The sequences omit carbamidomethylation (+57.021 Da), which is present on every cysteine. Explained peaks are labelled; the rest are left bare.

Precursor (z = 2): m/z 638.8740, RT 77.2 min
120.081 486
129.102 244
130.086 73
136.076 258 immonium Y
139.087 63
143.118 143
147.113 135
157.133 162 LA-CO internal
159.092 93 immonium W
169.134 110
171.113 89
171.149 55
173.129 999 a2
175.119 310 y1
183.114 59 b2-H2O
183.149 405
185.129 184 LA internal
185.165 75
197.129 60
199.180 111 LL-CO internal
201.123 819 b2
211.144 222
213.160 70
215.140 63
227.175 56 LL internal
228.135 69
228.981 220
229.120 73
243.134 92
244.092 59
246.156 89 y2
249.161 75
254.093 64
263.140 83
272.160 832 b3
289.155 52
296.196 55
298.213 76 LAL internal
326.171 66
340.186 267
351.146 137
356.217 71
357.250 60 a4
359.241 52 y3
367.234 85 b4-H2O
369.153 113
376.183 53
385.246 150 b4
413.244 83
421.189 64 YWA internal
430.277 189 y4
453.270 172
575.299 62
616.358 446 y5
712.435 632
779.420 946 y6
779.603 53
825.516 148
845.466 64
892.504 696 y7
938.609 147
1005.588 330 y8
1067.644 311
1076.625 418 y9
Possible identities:
* SLALLYWALAR 99%
Mods: none; Chemical formula: C62H97N15O14; Intensity explained: 58%; Backbone bonds with an ion: 9 of 10; Precursor neutral mass: 1275.733 Da; Stretches of unproven order: S1-L2

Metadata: Sample conditions: organism: Metallosphaera javensis; material: whole cells; treatment: none (host monoculture). The protease used was trypsin. The spectra come from Orbitrap Exploris 480, and fragmentation was by HCD.